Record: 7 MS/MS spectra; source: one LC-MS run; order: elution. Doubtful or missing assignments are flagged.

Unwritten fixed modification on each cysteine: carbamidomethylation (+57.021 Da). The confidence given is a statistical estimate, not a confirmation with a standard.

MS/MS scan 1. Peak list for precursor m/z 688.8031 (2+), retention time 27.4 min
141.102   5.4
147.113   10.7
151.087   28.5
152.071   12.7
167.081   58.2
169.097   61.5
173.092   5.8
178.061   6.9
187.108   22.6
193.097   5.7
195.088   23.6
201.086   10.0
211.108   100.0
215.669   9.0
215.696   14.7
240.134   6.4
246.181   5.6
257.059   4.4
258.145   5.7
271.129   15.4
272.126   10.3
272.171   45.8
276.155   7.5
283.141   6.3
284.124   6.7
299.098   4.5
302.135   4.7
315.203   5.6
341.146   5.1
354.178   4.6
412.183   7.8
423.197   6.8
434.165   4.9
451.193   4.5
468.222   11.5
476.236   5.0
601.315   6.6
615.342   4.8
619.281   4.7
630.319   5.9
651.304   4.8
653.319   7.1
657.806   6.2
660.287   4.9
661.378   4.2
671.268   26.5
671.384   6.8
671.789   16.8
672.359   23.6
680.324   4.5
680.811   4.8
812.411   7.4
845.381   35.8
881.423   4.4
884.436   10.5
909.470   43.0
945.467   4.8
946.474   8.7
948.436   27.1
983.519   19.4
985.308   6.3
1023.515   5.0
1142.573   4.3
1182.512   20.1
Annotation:
  147.113 y1 +K
  276.155 y2 +E
  476.236 y4 +AE
  881.423 y7 +YIE
  1182.512 y10 +GED
  660.287 y11^2+ +H
  195.088 b2 +GH
  451.193 b8^2+
  258.145 y2-H2O
Interpretation: GHGEDYIEAEEK [high, 90%]
Elemental formula: C58H85N15O24
Matched intensity: 10%
Cleavages seen: 6 of 11
Likely interfering peptide: APANNPPNPEEVK (2+), giving b2 169.097, b3 240.134, y2 246.181, b4 354.178, b5 468.222, y5 601.315, y7 812.411, y8 909.470, y9 1023.515

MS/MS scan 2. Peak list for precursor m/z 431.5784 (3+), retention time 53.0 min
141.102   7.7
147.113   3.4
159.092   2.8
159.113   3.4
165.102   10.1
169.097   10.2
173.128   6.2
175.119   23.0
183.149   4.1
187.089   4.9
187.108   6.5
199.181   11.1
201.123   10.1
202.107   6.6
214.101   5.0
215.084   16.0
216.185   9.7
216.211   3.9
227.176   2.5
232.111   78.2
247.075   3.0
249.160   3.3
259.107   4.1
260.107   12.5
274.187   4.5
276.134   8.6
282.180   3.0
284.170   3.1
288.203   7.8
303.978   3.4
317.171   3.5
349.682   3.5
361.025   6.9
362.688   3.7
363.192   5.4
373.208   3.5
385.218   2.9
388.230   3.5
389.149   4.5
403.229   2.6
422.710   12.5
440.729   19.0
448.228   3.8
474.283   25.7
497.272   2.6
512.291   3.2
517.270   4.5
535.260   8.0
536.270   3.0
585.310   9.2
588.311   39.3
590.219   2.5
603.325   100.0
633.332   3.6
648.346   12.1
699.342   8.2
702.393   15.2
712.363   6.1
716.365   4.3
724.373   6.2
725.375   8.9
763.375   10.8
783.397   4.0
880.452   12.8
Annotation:
  147.113 y1 +K
  284.170 y2 +H
  712.363 y6
  783.397 y7 +A
  880.452 y8 +P
  440.729 y8^2+
  497.272 y9^2+ +L
  187.108 b2 +VS
  169.097 b2-H2O
  282.180 b3-H2O
  159.113 a2
Interpretation: VSLLPAAEEVHK [high, 90%]
Elemental formula: C58H97N15O18
Matched intensity: 12%
Cleavages seen: 7 of 11
Protein: ITPR interacting domain containing 2 (ITPRID2, A0A3Q1LNI4)

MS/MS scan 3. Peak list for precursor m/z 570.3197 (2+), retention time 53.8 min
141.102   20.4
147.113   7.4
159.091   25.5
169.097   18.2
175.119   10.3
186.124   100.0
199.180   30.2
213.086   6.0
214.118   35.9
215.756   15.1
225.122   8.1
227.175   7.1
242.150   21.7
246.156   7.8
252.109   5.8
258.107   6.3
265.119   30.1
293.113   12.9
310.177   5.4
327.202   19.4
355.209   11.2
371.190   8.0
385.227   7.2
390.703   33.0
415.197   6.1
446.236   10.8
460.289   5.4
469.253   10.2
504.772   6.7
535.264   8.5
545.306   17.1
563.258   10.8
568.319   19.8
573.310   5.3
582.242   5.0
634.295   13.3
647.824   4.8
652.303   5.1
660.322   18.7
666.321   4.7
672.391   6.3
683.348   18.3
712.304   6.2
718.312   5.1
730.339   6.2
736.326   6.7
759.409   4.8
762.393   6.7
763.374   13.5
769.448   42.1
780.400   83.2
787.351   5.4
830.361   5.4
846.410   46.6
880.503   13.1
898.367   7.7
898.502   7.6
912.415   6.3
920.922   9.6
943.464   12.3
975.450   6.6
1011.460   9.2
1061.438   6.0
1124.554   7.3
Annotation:
  147.113 y1 +K
  672.391 y6
  769.448 y7 +P
  385.227 y7^2+
  242.150 b2 +IQ
  371.190 b3 +E
  504.772 y9-H2O^2+
  225.122 b2-NH3
Interpretation: IQEPPIDLSK [high, 90%]
Elemental formula: C51H86N12O17
Matched intensity: 11%
Cleavages seen: 4 of 9
Protein: Myosin light chain 6B (MYL6B, Q148H2)
Likely interfering peptide: YEWDVAEAR (2+), giving y1 175.119, y2 246.156, b2 293.113, y4 446.236, y5 545.306, y7 846.410, y8 975.450

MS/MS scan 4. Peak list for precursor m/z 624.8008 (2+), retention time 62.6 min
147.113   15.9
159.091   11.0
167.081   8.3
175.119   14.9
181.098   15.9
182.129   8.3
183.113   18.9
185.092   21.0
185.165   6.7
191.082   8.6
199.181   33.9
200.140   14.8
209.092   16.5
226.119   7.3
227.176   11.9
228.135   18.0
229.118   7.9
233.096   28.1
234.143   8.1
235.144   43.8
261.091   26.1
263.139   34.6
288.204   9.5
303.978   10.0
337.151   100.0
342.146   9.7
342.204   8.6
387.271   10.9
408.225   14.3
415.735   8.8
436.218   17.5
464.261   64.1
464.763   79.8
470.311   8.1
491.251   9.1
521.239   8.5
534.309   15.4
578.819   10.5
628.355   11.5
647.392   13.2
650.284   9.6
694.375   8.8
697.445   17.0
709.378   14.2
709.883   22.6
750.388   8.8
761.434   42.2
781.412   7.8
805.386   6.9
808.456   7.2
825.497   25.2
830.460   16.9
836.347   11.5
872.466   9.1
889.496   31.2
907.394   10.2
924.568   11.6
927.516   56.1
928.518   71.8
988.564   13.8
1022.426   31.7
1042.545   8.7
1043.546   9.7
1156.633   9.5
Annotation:
  147.113 y1 +K
  521.239 y4 +MNE
  650.284 y5 +E
  907.394 y7 +AW
  1022.426 y8 +D
  227.176 b2 +IL
  342.204 b3 +D
  199.181 a2
  159.091 imm. W
Interpretation: ILDAWEMNEK [high, 90%]
Elemental formula: C55H85N13O18S
Matched intensity: 11%
Cleavages seen: 5 of 9
Protein: Protein phosphatase 6 regulatory subunit 3 (PPP6R3, A0A3Q1MMR9)
Likely interfering peptide: EMVQNLM[+15.9949]VLR (2+), giving y1 175.119, b2 261.091, y2 288.204, y3 387.271, y4 534.309, y5 647.392, y6 761.434, y7 889.496, y8 988.564

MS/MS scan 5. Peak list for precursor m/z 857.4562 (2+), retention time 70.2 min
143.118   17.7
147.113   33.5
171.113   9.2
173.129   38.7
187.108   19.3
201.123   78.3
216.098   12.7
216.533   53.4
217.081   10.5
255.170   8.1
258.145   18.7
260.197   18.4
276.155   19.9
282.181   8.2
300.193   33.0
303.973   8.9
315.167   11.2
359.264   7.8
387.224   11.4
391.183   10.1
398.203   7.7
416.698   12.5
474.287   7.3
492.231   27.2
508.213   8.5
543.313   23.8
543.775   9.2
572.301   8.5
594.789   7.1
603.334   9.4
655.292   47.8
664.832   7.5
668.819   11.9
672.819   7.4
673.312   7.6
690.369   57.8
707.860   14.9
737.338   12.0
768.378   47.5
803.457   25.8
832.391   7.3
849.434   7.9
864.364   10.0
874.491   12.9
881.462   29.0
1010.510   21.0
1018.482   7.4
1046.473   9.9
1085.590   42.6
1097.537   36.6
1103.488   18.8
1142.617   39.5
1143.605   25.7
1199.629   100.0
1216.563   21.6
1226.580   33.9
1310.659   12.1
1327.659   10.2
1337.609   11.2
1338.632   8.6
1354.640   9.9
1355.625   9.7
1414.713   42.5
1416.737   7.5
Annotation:
  147.113 y1 +K
  260.197 y2 +L
  359.264 y3 +V
  474.287 y4 +D
  603.334 y5 +E
  690.369 y6 +S
  803.457 y7 +I
  874.491 y8 +A
  1085.590 y10 +PN
  1142.617 y11 +G
  1199.629 y12 +G
  1327.659 y13 +Q
  1414.713 y14 +S
  707.860 y14^2+
  201.123 b2 +SL
  300.193 b3 +V
  387.224 b4 +S
  572.301 b6 +QG
  1355.625 b14
  1310.659 y13-NH3
  282.181 b3-H2O
  1337.609 b14-H2O
  1338.632 b14-NH3
  173.129 a2
  187.108 VS internal
  216.098 SQ internal
  217.081 SE internal
  315.167 VSQ internal
Interpretation: SLVSQGGPNAISEDVLK [very high, 99%]
Elemental formula: C73H124N20O27
Matched intensity: 52%
Cleavages seen: 14 of 16
Protein: FHF complex subunit HOOK interacting protein 2A (FHIP2A, A0JNG7)

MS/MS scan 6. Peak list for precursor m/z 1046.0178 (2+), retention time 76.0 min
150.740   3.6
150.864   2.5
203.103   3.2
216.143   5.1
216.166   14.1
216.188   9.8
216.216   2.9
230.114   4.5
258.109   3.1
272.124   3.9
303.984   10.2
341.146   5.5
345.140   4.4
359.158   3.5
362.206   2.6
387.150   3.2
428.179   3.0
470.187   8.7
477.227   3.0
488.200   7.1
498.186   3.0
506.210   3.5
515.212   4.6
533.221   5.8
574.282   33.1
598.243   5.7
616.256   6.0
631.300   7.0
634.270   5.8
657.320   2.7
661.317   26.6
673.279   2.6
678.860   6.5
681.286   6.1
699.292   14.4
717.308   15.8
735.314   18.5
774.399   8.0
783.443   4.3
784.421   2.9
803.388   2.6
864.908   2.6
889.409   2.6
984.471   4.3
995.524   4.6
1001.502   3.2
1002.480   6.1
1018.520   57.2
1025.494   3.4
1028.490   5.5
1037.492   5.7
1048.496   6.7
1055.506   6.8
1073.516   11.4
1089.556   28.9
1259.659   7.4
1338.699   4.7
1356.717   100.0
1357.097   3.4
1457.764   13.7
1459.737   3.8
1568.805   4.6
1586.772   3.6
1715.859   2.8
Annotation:
  362.206 y3 +NTK
  477.227 y4 +D
  574.282 y5 +P
  661.317 y6 +S
  774.399 y7 +L
  1018.520 y9 +PF
  1089.556 y10 +A
  1259.659 y12 +GL
  1356.717 y13 +P
  678.860 y13^2+
  1457.764 y14 +T
  203.103 b2 +TT
  506.210 b5 +SSE
  634.270 b6 +Q
  735.314 b7 +T
  1002.480 b10 +PGL
  1073.516 b11 +A
  1001.502 y9-NH3
  1338.699 y13-H2O
  1568.805 y15-NH3
  784.421 y15-H2O^2+
  272.124 b3-H2O
  359.158 b4-H2O
  488.200 b5-H2O
  616.256 b6-H2O
  717.308 b7-H2O
  984.471 b10-H2O
  1055.506 b11-H2O
  1037.492 parent-NH3^2+
  230.114 QT internal
  258.109 EQ internal
  345.140 SEQ internal
  428.179 PDNT internal
  657.320 PFLSPD internal
Interpretation: TTSSEQTPGLAPFLSPDNTK [very high, 99%]
Elemental formula: C90H143N23O34
Matched intensity: 72%
Cleavages seen: 12 of 19
Protein: Tensin 3 (TNS3, A0A3Q1MGZ2)

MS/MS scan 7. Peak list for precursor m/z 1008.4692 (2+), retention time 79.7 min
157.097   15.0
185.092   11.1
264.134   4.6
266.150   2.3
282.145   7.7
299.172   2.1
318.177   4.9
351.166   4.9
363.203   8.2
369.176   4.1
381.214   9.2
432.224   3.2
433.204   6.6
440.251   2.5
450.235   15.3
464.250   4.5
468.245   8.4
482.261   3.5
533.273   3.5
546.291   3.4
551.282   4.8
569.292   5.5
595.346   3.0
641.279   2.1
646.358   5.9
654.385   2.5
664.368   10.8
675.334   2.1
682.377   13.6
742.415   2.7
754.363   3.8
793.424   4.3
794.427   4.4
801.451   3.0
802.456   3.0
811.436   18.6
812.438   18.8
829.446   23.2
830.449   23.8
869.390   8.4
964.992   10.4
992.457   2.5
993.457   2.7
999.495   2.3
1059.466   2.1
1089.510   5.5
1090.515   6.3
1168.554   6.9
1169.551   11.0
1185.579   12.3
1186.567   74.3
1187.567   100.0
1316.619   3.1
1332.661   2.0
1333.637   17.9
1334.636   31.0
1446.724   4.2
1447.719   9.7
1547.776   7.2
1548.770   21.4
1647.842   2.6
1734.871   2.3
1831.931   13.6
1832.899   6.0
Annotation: -
Interpretation: TPVSEDSGEALSSYWLM[+15.9949]K [low, 60%] or anything else [low, 40%]
Likely interfering peptide: SPPSVTLFPPSTEELNGNK (2+), giving b2 185.092, b3 282.145, y3 318.177, b4 369.176, y4 432.224, b5 468.245, b6 569.292, b7 682.377, b8 829.446, y11 1185.579

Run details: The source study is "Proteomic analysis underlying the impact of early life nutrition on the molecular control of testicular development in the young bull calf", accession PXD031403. Sample: Bos taurus. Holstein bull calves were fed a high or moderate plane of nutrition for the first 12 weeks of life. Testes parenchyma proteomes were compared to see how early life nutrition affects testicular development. Enzyme: trypsin. MS2 spectra: HCD, acquired on Q Exactive.